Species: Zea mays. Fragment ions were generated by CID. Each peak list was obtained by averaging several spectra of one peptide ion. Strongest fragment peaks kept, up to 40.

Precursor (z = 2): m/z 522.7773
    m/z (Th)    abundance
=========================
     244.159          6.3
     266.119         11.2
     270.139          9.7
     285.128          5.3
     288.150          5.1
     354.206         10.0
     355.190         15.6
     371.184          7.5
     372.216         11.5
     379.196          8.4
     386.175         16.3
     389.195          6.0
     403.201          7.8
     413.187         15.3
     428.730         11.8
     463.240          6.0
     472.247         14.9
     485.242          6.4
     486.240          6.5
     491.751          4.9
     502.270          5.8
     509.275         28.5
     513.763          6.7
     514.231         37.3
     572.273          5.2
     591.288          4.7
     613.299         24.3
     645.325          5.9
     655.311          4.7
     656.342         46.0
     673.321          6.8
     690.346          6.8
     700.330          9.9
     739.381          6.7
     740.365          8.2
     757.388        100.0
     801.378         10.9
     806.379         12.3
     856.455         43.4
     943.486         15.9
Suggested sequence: TSVTFHQPK
How sure: near certain, 99%
Elemental formula: C47H73N13O14; Explained intensity: 85%; Bonds covered: 7 of 8; Residues whose order the peaks leave open: P8-K9
Marked peaks: y2 244.159, y3 372.216, y4 509.275, y5 656.342, y6 757.388, y6++ 379.196, y7 856.455, y7++ 428.730, y8 943.486, y8++ 472.247, b3 288.150, b4 389.195, b6 673.321, b7 801.378, y3-H2O 354.206, y3-NH3 355.190, y6-H2O 739.381, y6-NH3 740.365, y8-H2O++ 463.240, b3-H2O 270.139, b4-H2O 371.184, b6-H2O 655.311, a6 645.325, prec-H2O++ 513.763, HQ internal 266.119, FH internal 285.128, TFH internal 386.175, FHQ internal 413.187, VTFH internal 485.242, TFHQ internal 514.231